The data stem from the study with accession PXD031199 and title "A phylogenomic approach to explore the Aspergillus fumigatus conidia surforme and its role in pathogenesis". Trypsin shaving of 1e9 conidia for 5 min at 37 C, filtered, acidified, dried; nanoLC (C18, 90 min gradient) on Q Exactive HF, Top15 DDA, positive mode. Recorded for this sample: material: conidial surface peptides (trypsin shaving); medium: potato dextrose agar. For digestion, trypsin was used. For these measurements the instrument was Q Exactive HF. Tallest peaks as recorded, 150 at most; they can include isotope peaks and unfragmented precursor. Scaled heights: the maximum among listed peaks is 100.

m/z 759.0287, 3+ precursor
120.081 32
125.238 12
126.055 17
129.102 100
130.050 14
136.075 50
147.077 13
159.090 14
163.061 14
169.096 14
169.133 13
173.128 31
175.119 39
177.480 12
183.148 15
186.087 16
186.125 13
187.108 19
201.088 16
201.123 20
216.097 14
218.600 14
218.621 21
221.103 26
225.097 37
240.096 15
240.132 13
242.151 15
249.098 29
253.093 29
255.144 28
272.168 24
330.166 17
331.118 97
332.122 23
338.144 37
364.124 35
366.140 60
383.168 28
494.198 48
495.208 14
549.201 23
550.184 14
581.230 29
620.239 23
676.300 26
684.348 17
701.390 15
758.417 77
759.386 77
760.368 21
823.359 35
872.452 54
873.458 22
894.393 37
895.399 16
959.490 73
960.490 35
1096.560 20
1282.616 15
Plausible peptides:
  (ac)-ADHQSLEAVADHSNGSAIASPR 0.99
Modified residues: acetylation on the N-terminus | Molecular formula: C93H147N31O36 | Theoretical neutral mass: 2274.0625 Da | Precursor error: +0.8 ppm | Matched intensity: 39% | Backbone bonds with an ion: 12 of 21 | Neutral mass: 2274.064 Da | Residues the ladder does not order: A1-H3, L6-E7, A10-D11, N14-G15, S16-S20
Peak identities:
mz,ion
175.119,y1+
272.168,y2+
701.390,y7+
872.452,y9+
959.490,y10+
1096.560,y11+
1282.616,y13+
366.140,b3+
494.198,b4+
581.230,b5+
823.359,b7+
894.393,b8+
255.144,y2-NH3+
676.300,b6-H2O+
201.088,a2+
338.144,a3+
216.097,int. GSA
242.151,int. AVA
330.166,int. SLE
873.458,y9+ iso1
895.399,b8+ iso1
960.490,y10+ iso1